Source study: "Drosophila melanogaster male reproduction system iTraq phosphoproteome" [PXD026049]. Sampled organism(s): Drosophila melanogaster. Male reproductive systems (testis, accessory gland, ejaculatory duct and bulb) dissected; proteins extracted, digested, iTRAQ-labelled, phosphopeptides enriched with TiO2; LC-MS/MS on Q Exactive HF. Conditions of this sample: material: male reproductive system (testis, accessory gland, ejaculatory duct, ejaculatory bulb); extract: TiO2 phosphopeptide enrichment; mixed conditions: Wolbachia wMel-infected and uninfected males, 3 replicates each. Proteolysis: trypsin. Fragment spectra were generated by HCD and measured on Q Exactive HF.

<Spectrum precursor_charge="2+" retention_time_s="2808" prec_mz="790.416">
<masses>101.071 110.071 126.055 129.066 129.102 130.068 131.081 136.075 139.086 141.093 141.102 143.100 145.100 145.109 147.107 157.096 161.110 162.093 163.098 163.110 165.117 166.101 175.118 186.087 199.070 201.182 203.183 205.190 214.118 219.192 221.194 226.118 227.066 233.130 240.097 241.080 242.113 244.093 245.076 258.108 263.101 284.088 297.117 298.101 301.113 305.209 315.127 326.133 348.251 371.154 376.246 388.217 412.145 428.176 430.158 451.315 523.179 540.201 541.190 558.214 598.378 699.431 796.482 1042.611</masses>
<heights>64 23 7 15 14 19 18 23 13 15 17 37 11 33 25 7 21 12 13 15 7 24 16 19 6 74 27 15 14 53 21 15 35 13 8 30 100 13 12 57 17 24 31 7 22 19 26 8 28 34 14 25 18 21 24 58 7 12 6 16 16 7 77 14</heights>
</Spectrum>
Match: [Acetyl]-AQEGQDIPTFK[iTRAQ8plex] 0.99
Mods: acetylation on the N-terminus and an iTRAQ 8-plex tag on K11
Bond coverage: 7 of 10
Organism: Drosophila melanogaster
Stretches of unproven order: A1-Q2, Q5-I7
Interpreted peaks: 101.071: Q immonium; 214.118: a2; 242.113: b2; 297.117: int(QEG-18); 301.113: int(GQD); 305.209: intact tag; 315.127: int(QEG); 371.154: b3; 428.176: b4; 430.158: int(EGQD); 451.315: y1; 598.378: y2; 699.431: y3; 796.482: y4